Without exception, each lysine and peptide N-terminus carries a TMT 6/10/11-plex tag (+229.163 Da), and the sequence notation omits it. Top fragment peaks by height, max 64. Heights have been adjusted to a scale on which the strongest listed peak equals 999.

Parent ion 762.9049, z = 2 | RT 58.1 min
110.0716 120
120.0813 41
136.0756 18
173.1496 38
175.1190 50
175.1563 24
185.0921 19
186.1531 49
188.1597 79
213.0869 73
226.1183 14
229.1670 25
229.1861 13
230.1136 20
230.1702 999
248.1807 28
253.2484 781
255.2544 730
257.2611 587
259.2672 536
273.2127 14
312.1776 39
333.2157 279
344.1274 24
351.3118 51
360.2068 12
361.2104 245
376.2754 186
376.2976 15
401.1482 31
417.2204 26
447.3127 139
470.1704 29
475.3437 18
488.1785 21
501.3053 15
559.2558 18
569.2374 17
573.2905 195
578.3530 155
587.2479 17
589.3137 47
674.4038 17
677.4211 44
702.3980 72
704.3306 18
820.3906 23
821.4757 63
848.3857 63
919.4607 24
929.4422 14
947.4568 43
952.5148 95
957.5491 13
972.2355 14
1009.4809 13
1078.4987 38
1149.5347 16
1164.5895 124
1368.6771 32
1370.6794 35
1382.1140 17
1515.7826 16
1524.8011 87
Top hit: MPDMGSVMAK
Certainty: 0.99
Also possible: none
Modifications: only the fixed ones | Formula: C59[13C]8H115N13[15N]2O18S3 | Theoretical neutral mass: 1523.7916 Da | Precursor error: +2.4 ppm | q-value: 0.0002 | Protein: NAC-A/B domain-containing protein (KIW84_052230, A0A9D5AEM8) | Species: Pisum sativum | Stretches of unproven order: P2-D3, G5-S6
What each peak is: y1+ = 376.2754, y2+ = 447.3127, y3+ = 578.3530, y4+ = 677.4211, y6+ = 821.4757, y7+ = 952.5148, y9+ = 1164.5895, b1+ = 361.2104, b3+ = 573.2905, b4+ = 704.3306, b6+ = 848.3857, b7+ = 947.4568, b8+ = 1078.4987, b9+ = 1149.5347, b7-H2O+ = 929.4422, a1+ = 333.2157, a6+ = 820.3906, a7+ = 919.4607, precursor+ = 1524.8011, PDM internal = 344.1274, PDMG internal = 401.1482, PDMGS internal = 488.1785, PDMGSV internal = 587.2479, intact tag = 230.1702

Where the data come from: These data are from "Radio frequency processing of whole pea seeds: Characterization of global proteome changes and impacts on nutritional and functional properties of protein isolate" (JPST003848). The sample comes from Lathyrus oleraceus subsp. oleraceus. Experimental condition: material: seed protein isolate. Digestion was done with trypsin. Acquisition instrument: Q Exactive.